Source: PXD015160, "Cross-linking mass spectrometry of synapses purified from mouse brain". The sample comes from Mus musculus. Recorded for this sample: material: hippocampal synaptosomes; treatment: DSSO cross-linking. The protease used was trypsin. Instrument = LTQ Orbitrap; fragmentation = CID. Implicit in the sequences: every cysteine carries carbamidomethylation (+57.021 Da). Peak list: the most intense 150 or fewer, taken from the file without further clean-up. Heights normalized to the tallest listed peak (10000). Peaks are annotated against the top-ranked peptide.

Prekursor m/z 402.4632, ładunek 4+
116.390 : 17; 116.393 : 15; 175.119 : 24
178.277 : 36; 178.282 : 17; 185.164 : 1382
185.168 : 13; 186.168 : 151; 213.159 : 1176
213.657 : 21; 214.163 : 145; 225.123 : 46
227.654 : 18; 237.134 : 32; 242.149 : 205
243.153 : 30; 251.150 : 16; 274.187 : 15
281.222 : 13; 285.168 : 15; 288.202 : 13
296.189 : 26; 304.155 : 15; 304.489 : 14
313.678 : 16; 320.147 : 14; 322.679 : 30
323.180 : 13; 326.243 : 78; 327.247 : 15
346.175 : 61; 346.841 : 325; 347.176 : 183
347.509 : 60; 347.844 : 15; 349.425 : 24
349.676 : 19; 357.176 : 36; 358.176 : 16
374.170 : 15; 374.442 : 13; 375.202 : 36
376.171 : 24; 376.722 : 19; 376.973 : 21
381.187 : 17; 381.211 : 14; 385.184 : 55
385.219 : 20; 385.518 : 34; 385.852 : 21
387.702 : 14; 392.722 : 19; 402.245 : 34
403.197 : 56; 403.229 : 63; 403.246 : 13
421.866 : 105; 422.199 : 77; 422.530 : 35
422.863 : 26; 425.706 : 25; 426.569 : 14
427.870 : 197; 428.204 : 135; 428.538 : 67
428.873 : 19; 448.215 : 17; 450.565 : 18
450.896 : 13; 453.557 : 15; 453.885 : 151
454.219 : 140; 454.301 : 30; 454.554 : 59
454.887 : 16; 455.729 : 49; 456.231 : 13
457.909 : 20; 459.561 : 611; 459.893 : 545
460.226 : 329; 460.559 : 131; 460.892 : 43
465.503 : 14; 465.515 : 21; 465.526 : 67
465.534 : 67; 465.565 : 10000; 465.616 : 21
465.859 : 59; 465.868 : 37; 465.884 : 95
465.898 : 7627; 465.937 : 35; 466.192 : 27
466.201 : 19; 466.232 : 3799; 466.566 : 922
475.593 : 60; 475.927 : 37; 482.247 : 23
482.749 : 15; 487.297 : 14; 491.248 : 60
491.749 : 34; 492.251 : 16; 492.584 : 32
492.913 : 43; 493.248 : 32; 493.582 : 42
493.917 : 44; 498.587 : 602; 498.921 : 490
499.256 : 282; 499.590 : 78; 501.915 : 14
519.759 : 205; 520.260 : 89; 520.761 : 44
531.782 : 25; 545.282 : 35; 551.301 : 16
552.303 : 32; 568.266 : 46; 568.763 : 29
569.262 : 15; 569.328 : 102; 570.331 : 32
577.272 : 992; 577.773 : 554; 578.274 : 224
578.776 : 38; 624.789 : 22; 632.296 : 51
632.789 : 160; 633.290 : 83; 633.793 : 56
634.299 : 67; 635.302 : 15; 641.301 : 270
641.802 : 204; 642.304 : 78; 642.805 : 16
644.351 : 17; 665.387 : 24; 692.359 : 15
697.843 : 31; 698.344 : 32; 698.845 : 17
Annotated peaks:
y4 545.28
y5 +V 644.35
y5^2 322.68
y7^2 +HE 455.73
y7^3 304.16
y8^2 +A 491.25
y9^2 +G 519.76
y9^3 346.84
y10^2 +N(+0.98) 577.27
y10^3 385.18
y11^2 +Q 641.30
y11^3 427.87
y12^2 +L 697.84
y12^3 465.57
y12^4 349.43
y13^3 +V 498.59
b2 +LV 213.16
b3 +L 326.24
b4 +Q 454.30
b5 +N(+0.98) 569.33
b9^2 482.25
b10^2 +V 531.78
y3-NH3 381.19
y10-H2O^2 568.27
y11-H2O^2 632.30
y11-NH3^2 632.79
b5-NH3 552.30
a2 185.16
internal-LQ 242.15
internal-LQN(+0.98) 357.18
a2 isotope 186.17
b2 isotope 214.16
internal-LQ isotope 243.15
y7^3 isotope 304.49
y5^2 isotope 323.18
b3 isotope 327.25
y9^3 isotope 347.18
y9^3 2nd isotope 347.51
y9^3 3rd isotope 347.84
y12^4 isotope 349.68
internal-LQN(+0.98) isotope 358.18
y10^3 isotope 385.52
y10^3 2nd isotope 385.85
y11^3 isotope 428.20
y11^3 2nd isotope 428.54
y11^3 3rd isotope 428.87
y7^2 isotope 456.23
b9^2 isotope 482.75
y8^2 isotope 491.75
y8^2 2nd isotope 492.25
y13^3 isotope 498.92
y13^3 2nd isotope 499.26
y13^3 3rd isotope 499.59
y9^2 isotope 520.26
y9^2 2nd isotope 520.76
y10-H2O^2 isotope 568.76
y10-H2O^2 2nd isotope 569.26
b5 isotope 570.33
y10^2 isotope 577.77
y10^2 2nd isotope 578.27
y10^2 3rd isotope 578.78
y11-NH3^2 isotope 633.29
y11-NH3^2 2nd isotope 633.79
y11-NH3^2 3rd isotope 634.30
y11^2 isotope 641.80
y11^2 2nd isotope 642.30
y11^2 3rd isotope 642.81
y12^2 isotope 698.34
y12^2 2nd isotope 698.85
Possible sequences: {"LVLQN(+0.98)GAHEVFNHK": "very likely"}
Error: -1.6 ppm
Matched intensity: 55%
Bond coverage: 9 of 13
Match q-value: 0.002
From protein: Quinone oxidoreductase (Cryz, P47199)
Taxon: Mus musculus
Order not fixed by the main ion series: H8-E9, F11-K14